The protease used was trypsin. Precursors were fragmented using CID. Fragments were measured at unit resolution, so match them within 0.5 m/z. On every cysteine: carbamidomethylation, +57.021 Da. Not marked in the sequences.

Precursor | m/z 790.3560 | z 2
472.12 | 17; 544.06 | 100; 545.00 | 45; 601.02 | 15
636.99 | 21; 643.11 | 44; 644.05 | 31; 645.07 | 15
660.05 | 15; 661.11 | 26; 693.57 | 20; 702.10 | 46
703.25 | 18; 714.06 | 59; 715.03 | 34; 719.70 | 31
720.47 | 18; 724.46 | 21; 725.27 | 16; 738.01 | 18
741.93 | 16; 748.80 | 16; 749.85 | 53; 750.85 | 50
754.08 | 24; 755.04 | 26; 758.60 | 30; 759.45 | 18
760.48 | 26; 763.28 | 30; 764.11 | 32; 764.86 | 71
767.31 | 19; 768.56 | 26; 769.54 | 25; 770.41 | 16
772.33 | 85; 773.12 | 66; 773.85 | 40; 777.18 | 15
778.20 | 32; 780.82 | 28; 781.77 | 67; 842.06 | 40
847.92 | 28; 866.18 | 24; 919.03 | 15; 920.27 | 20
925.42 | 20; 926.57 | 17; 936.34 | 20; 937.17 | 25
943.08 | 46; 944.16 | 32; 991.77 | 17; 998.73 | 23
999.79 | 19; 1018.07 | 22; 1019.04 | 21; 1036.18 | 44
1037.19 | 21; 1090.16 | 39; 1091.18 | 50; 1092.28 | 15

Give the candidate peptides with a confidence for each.
ASTTEFTQAVCDHL
Estimated confidence: 0.99

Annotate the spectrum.
- 472.12: y8^2+ or b5-18
- 544.06: y4
- 545.00: y4 isotope
- 636.99: b6
- 643.11: y5
- 714.06: y6
- 715.03: y6 isotope
- 738.01: b7
- 842.06: y7
- 866.18: b8
- 937.17: b9
- 943.08: y8
- 944.16: y8 isotope
- 1036.18: b10
- 1037.19: b10 isotope
- 1090.16: y9

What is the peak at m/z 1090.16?
The m/z 1090.16 peak is y9, meaning the last 9 residues (FTQAVCDHL), charge 1+.